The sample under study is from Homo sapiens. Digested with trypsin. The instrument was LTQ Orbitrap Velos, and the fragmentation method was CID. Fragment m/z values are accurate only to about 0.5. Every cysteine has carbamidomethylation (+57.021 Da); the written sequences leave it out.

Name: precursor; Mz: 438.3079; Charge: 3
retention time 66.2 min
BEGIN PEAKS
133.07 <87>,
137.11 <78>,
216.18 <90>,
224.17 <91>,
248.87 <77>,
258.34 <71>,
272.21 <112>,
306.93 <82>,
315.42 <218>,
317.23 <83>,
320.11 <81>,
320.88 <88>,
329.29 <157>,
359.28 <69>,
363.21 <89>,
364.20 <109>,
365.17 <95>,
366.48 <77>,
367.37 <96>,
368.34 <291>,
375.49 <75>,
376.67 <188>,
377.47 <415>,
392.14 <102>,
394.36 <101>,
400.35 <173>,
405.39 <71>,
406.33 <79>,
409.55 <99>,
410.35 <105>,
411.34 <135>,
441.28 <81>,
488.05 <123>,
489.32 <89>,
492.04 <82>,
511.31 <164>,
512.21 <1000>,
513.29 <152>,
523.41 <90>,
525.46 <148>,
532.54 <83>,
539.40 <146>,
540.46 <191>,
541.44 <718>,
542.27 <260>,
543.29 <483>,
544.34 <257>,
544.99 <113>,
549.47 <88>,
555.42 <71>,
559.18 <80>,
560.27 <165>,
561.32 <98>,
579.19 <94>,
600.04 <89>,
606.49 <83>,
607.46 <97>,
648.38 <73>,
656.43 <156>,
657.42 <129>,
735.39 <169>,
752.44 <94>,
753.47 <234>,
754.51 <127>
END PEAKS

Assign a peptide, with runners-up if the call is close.
1. VK(+4.03)TNLPIFK(+4.03)LK(+4.03)	0.95

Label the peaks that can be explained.
mz,ion
224.17,b(4)²⁺
377.47,y(6)²⁺
405.39,y(10)³⁺
525.46,b(9)²⁺
541.44,y(9)²⁺
543.29,y(4)
560.27,b(5)
607.46,y(10)²⁺
656.43,y(5)
752.44,b(7)-H2O
753.47,y(6)
754.51,y(6) M+1

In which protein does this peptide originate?
Sorting nexin-3 (SNX3, O60493), residues 53 to 63.

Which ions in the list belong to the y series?
y4, y5, y6, y9 and y10.

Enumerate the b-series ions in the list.
b4, b5 and b9.